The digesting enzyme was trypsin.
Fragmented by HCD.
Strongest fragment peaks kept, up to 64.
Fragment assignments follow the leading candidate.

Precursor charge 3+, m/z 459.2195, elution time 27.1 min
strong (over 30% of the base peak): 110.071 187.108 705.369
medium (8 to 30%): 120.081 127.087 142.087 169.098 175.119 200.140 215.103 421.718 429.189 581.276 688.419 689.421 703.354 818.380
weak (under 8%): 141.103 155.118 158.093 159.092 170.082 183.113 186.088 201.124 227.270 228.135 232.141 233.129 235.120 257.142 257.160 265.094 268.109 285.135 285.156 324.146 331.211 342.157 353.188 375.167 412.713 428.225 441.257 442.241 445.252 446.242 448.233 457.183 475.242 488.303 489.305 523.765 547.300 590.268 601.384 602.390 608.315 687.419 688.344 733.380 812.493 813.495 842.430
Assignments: 110.071 = H immonium, 120.081 = F immonium, 158.093 = y1-NH3, 175.119 = y1, 187.108 = a2, 215.103 = b2, 232.141 = y2, 235.120 = int(HP), 257.142 = int(FH-CO), 285.135 = int(FH), 331.211 = y3, 342.157 = int(GFH), 353.188 = y6^2, 375.167 = int(PYN), 421.718 = y7^2, 428.225 = y4-NH3, 445.252 = y4, 457.183 = int(DGFH), 523.765 = y9^2, 581.276 = y10^2, 608.315 = y5, 688.344 = y6-NH3, 705.369 = y6, 842.430 = y7
Call: DVDGFHPYNVGR (confidence 99%)
Mods: none | Molecular formula: C61H86N18O19 | Calculated monoisotopic mass: 1374.6317 Da | Mass error: +3.6 ppm | Bonds covered: 9 of 11
Likely interfering peptide: VDIDNWR (2+), giving 475.242 = y3, 590.268 = y4, 703.354 = y5, 818.380 = y6